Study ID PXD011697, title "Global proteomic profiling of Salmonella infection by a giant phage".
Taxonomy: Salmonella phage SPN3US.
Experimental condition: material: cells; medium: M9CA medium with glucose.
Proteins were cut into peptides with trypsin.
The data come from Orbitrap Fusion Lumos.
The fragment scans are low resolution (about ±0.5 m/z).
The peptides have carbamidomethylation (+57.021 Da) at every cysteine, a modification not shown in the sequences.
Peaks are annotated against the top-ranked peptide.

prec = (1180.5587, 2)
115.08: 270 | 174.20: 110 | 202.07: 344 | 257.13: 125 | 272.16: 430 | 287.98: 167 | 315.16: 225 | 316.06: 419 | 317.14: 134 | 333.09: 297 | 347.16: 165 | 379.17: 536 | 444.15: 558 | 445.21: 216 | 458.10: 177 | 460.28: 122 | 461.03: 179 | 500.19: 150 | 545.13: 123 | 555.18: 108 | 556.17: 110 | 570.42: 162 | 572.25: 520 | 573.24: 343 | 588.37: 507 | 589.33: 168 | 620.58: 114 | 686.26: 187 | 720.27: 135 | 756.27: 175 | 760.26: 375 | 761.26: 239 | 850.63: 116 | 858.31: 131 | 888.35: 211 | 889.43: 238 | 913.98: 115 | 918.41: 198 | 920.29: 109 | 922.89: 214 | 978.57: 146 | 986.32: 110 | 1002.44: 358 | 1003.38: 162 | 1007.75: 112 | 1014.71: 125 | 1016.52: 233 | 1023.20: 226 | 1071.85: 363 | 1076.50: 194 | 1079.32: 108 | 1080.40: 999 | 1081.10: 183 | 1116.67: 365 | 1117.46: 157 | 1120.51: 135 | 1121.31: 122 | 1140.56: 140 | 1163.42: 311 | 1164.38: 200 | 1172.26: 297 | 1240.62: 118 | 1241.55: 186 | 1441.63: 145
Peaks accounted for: a2 = 174.20, b2 = 202.07, y3-H2O = 315.16, y3-NH3 = 316.06, y3 = 333.09, b4-NH3 = 500.19, y5 = 588.37, y5 isotope = 589.33, y6-NH3 = 686.26, b6-NH3 = 756.27, y7 = 760.26, y7 isotope = 761.26, y15++ = 858.31, y8 = 888.35, b7 = 920.29, y9 = 1002.44, y9 isotope = 1003.38, y18++ = 1080.40, b9 = 1120.51, y11 = 1240.62
Ranking:
#1 SNPW(+31.99)QQFAETHNKGDRVEGK: highly likely
Formula: C100H150N32O35; Mass error: +3.7 ppm; Matched intensity: 37%; Backbone bonds with an ion: 9 of 19; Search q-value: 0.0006